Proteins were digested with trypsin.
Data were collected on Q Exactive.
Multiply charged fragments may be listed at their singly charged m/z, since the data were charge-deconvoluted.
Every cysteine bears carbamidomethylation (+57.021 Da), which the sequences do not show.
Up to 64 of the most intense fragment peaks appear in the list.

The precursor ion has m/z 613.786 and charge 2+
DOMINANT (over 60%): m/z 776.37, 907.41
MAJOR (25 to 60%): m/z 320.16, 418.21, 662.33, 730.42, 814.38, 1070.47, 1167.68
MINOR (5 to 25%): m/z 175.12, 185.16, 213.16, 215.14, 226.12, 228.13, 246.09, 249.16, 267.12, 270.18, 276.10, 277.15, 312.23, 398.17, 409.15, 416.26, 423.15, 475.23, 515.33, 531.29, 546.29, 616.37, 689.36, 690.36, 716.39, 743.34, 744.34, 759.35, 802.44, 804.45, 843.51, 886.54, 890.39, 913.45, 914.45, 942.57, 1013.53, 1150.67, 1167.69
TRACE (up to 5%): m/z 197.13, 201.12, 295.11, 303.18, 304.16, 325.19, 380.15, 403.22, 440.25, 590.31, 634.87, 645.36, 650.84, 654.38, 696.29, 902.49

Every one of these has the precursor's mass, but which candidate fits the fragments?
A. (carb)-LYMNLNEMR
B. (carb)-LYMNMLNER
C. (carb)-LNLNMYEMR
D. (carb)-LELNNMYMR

Candidate B: (carb)-LYMNMLNER.

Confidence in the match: probable
Peak annotations:
175.12	y1
228.13	LN internal
246.09	MN internal
267.12	YM-28 internal
295.11	YM internal
304.16	y2
320.16	b2
409.15	YMN internal
418.21	y3
531.29	y4
662.33	y5
696.29	b5
759.35	y6-17
776.37	y6
890.39	y7-17
907.41	y7
1070.47	y8